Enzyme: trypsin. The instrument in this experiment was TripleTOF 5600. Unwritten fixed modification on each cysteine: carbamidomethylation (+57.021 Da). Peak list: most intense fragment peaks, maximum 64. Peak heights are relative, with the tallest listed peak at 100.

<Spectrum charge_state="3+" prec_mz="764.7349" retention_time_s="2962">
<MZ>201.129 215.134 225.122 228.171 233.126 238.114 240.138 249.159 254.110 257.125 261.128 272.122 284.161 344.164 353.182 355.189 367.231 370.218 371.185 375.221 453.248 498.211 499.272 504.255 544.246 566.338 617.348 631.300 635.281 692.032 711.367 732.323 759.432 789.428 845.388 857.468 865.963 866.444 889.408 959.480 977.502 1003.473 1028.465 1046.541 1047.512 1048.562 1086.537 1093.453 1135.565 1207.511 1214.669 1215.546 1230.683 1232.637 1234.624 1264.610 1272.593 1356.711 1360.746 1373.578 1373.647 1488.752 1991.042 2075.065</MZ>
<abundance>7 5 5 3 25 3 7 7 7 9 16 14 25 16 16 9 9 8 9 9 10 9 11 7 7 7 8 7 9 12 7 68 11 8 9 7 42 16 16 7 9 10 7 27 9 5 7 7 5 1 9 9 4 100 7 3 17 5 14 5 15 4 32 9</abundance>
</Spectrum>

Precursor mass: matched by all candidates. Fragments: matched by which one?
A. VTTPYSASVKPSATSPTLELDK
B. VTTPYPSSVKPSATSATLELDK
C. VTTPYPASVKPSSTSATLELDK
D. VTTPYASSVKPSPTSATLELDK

The answer is B. The b and y ion matches total 6 for A, 12 for B, 8 for C and 8 for D.

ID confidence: 99%
Annotated peaks: 1232.64 y(12); 865.96 y(17)²⁺; 1991.04 y(19); 1046.54 y(20)²⁺; 284.16 b(3)-H2O; 1360.75 y(13); 272.12 int. PSS; 375.22 y(3); 2075.07 y(20)-NH3; 977.50 y(9); 789.43 y(7); 617.35 y(5); 959.48 b(19)²⁺; 1048.56 y(10); 1135.57 y(11)